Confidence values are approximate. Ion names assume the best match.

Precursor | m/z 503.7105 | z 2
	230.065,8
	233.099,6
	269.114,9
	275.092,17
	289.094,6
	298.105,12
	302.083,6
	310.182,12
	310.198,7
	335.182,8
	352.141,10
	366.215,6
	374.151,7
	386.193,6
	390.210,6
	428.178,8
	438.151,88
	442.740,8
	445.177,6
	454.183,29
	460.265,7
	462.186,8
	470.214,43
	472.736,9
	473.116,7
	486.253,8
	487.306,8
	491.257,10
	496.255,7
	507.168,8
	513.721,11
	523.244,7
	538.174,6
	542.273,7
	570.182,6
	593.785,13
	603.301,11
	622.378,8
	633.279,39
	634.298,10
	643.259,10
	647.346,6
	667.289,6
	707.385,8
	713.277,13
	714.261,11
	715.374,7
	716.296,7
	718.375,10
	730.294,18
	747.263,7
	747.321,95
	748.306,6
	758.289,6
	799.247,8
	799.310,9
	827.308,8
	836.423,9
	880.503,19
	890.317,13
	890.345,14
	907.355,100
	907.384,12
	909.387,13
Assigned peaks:
- 310.18: y2
- 470.21: y3
- 633.28: y4
- 747.32: y5
- 907.36: y6
- 454.18: y6(2+)
- 374.15: b3
- 730.29: y5-NH3
- 890.32: y6-NH3
- 438.15: internal-C(+57.02)NY
Proposed sequence: VC(+57.02)NYC(+57.02)YK
Posterior probability: 95%
PTMs: carbamidomethylation on C2 and carbamidomethylation on C5; Elemental formula: C43H63N11O13S2; Intensity explained: 49%; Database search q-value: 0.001; Residues the ladder does not order: Y6-K7

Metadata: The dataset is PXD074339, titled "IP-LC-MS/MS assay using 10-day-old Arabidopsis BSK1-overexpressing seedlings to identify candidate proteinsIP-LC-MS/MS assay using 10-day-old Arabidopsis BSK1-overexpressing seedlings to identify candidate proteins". The biological material was derived from Arabidopsis thaliana. Recorded for this sample: material: seedlings; time: 10 days; extract: anti-GFP immunoprecipitation. The peptides come from proteins digested with trypsin. Acquired on timsTOF Pro with CID.